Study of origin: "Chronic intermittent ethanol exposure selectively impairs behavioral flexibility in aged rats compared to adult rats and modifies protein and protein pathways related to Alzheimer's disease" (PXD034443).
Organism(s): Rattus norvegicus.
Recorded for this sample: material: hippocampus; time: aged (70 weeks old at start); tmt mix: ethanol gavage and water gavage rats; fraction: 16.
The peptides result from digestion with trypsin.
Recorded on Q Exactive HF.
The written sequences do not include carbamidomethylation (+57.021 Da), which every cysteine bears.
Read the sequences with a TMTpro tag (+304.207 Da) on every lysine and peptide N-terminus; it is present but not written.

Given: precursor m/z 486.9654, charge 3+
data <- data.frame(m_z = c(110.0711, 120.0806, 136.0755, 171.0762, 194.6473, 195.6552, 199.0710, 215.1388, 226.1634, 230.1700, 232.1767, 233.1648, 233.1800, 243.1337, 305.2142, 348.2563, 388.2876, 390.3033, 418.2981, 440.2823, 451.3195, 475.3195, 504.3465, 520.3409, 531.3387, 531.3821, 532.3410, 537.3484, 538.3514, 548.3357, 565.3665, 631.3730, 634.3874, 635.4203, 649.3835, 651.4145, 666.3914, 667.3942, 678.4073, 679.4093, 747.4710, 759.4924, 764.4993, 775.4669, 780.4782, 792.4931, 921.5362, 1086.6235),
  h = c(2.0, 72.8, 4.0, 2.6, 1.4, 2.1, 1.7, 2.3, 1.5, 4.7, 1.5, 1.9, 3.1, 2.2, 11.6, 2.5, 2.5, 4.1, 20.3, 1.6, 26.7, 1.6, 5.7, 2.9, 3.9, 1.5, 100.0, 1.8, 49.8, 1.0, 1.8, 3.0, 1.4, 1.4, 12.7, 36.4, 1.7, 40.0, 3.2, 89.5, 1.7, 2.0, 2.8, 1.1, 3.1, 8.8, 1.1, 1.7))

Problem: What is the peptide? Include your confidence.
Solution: LNFLESK (0.99)

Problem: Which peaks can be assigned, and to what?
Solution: 532.3410 = b2+, 679.4093 = b3+, 120.0806 = imm. F, 538.3514 = y2+, 667.3942 = y3+, 651.4145 = a3+, 451.3195 = y1+, 418.2981 = b1+, 649.3835 = y3-H2O+, 305.2142 = cleaved tag, 792.4931 = b4+, 504.3465 = a2+, 390.3033 = a1+, 780.4782 = y4+, 520.3409 = y2-H2O+, 764.4993 = a4+, 215.1388 = internal LE-CO, 243.1337 = internal LE, 226.1634 = y1++, 775.4669 = b4-NH3+, 921.5362 = b5+

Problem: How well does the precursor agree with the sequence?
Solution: m/z (calc) = 486.9652; error = +0.3 ppm.